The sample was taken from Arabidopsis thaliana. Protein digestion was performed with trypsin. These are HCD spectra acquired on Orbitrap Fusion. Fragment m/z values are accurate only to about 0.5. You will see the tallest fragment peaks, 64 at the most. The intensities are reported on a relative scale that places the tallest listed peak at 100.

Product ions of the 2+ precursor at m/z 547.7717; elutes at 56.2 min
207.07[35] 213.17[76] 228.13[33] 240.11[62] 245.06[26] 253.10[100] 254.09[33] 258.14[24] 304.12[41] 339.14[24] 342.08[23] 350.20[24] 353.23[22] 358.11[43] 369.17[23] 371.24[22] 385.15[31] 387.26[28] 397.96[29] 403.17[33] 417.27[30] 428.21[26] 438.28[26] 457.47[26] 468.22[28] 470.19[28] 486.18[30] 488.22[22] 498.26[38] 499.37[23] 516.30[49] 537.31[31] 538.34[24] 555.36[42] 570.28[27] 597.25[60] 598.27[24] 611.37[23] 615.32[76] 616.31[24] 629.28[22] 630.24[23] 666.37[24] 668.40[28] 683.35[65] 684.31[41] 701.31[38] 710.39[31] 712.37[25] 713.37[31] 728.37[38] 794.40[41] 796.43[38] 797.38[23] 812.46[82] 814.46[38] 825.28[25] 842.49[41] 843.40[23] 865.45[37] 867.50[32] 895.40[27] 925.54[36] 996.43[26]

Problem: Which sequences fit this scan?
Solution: VLGTDELNAY
ID confidence: 0.99
Other possibilities: n/a

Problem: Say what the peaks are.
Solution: 213.17: b2+; 253.10: y2+; 350.20: y3-NH3+; 353.23: b4-H2O+; 371.24: b4+; 468.22: b5-H2O+; 486.18: b5+; 597.25: b6-H2O+; 598.27: b6-H2O+ isotope; 615.32: b6+; 616.31: b6+ isotope; 710.39: b7-H2O+; 728.37: b7+; 825.28: y7+; 842.49: b8+; 843.40: b8+ isotope; 895.40: b9-H2O+

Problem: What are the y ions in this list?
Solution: y2 and y7.